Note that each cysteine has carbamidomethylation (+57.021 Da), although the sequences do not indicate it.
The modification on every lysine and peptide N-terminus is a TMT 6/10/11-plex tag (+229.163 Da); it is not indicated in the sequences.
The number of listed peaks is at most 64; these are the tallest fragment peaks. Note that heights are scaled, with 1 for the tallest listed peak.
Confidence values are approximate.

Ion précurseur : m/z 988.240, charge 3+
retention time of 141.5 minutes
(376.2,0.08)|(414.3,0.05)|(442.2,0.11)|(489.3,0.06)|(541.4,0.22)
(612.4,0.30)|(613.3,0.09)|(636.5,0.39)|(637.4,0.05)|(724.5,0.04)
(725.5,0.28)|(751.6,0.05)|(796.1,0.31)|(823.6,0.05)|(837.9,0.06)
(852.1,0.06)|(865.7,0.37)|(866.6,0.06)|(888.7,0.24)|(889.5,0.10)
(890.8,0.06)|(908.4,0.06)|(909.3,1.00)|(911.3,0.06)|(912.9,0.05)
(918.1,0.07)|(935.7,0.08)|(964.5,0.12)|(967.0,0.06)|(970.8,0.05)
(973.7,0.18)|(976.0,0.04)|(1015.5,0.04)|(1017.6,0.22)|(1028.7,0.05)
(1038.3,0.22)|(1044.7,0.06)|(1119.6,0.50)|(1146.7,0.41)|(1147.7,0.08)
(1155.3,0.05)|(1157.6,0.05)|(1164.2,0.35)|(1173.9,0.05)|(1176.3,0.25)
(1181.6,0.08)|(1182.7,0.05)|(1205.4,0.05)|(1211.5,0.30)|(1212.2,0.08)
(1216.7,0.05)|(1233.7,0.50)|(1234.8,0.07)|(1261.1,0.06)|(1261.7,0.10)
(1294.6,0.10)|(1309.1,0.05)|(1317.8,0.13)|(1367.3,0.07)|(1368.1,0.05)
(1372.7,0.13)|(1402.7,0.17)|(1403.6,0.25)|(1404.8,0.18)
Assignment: VLVALYEEPEKPNSALDFLK (99%)
PTMs: only the fixed ones
Formula: C130[13C]12H227N26[15N]3O38
Calculated mass: 2961.7035 Da
Matched intensity: 76%
Cleavages seen: 14 of 19
Species: Homo sapiens
Precursor neutral mass: 2961.698 Da
Fragment assignments: 414.3 a2 | 442.2 b2 | 489.3 y2 | 541.4 b3 | 612.4 b4 | 613.3 b4 iso1 | 636.5 y3 | 637.4 y3 iso1 | 725.5 b5 | 796.1 y10^2 | 865.7 b11^2 | 888.7 b6 | 889.5 b6 iso1 | 909.3 y12^2 | 935.7 y6 | 964.5 y13-H2O^2 | 973.7 y13^2 | 1017.6 b7 | 1038.3 y14^2 | 1119.6 y15^2 | 1146.7 b8 | 1147.7 b8 iso1 | 1155.3 b17-H2O^2 | 1164.2 b17^2 | 1176.3 y16^2 | 1211.5 y17^2 | 1216.7 y9-NH3 | 1233.7 y9 | 1234.8 y9 iso1 | 1294.6 b19^2 | 1317.8 y19^2 | 1372.7 b10

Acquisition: The analysed material came from Homo sapiens. Protease for the digest: trypsin. Acquired on Orbitrap Fusion Lumos with CID. The fragment scans are low resolution (about ±0.5 m/z).